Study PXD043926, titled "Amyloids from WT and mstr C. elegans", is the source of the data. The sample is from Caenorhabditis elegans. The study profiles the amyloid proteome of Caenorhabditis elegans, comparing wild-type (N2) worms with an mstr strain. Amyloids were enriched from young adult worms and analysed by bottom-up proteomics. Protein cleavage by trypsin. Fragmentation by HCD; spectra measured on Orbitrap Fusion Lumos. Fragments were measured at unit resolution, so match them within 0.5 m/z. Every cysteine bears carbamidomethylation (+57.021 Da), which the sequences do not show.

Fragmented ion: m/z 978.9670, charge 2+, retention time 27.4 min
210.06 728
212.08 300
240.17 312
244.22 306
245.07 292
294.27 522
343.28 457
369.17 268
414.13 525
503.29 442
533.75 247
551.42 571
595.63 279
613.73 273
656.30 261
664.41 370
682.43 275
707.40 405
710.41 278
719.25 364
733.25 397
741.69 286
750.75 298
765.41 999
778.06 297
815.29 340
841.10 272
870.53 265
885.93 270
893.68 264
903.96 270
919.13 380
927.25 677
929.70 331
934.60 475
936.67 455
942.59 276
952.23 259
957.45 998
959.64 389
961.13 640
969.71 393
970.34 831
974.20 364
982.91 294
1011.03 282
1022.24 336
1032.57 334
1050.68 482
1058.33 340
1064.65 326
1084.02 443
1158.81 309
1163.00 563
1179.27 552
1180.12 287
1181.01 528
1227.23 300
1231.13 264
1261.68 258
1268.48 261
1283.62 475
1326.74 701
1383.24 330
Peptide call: SGSEAAQFDQK(carb)TIQEFK
Certainty: 90%
Lower-ranked matches: none
Modifications: carbamylation on K11 | Formula: C84H129N23O31 | Matched intensity: 23% | Bonds covered: 8 of 16 | Precursor neutral mass: 1955.919 Da
Assigned peaks:
210.06 728 ?
212.08 300 ?
240.17 312 ?
244.22 306 ?
245.07 292 ?
294.27 522 y2
343.28 457 b4-H2O
369.17 268 ?
414.13 525 ?
503.29 442 b6
533.75 247 ?
551.42 571 y4
595.63 279 ?
613.73 273 ?
656.30 261 ?
664.41 370 y5
682.43 275 ?
707.40 405 ?
710.41 278 ?
719.25 364 ?
733.25 397 ?
741.69 286 ?
750.75 298 ?
765.41 999 y6
778.06 297 ?
815.29 340 ?
841.10 272 ?
870.53 265 ?
885.93 270 ?
893.68 264 b9
903.96 270 ?
919.13 380 ?
927.25 677 ?
929.70 331 ?
934.60 475 ?
936.67 455 y7
942.59 276 ?
952.23 259 ?
957.45 998 ?
959.64 389 ?
961.13 640 ?
969.71 393 ?
970.34 831 precursor-H2O++
974.20 364 ?
982.91 294 ?
1011.03 282 ?
1022.24 336 ?
1032.57 334 ?
1050.68 482 ?
1058.33 340 ?
1064.65 326 y8
1084.02 443 ?
1158.81 309 ?
1163.00 563 ?
1179.27 552 ?
1180.12 287 ?
1181.01 528 ?
1227.23 300 ?
1231.13 264 ?
1261.68 258 ?
1268.48 261 ?
1283.62 475 ?
1326.74 701 y10
1383.24 330 ?